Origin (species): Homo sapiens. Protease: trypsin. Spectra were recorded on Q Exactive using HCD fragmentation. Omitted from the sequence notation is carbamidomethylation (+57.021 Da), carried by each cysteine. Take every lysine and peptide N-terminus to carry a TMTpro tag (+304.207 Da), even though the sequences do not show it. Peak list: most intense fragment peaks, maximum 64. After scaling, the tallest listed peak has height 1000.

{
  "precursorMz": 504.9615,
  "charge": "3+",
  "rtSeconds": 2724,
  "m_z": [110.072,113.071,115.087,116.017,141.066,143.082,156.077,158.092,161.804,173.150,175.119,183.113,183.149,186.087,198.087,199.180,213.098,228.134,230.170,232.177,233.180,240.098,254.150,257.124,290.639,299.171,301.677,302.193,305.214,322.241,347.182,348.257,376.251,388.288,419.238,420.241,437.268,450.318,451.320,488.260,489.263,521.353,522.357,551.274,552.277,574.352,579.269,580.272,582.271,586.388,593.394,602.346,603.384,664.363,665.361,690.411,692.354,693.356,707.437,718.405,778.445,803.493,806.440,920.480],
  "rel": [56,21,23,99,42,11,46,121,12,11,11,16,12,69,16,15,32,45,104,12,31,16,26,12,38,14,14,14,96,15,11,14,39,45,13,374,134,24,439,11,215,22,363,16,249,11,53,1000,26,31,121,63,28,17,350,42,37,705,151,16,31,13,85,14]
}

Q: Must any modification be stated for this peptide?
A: Negative.

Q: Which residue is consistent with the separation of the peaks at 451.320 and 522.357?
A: A gap of 71.037 fits alanine (A), residue mass 71.037.

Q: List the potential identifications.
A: {"DCLINAAK": "secure"}

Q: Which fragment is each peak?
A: b(2) (580.27), b(3) (693.36), y(1) (451.32), b(1) (420.24), y(2) (522.36), a(3) (665.36), a(2) (552.28), y(4) (707.44), y(3) (593.39), int. NA-CO (158.09), intact tag (305.21), b(4) (806.44), int. NA (186.09), int. IN (228.13), y(4)-NH3 (690.41), a(4) (778.45), int. AA-CO (115.09), b(5) (920.48), int. INA (299.17), y(5)-NH3 (803.49), int. NAA (257.12), int. AA (143.08)

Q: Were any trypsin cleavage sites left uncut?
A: Missed cleavages: none.

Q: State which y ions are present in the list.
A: y1, y2, y3 and y4.

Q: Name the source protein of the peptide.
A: T-complex protein 1 subunit alpha (TCP1, P17987), residues 146 to 153.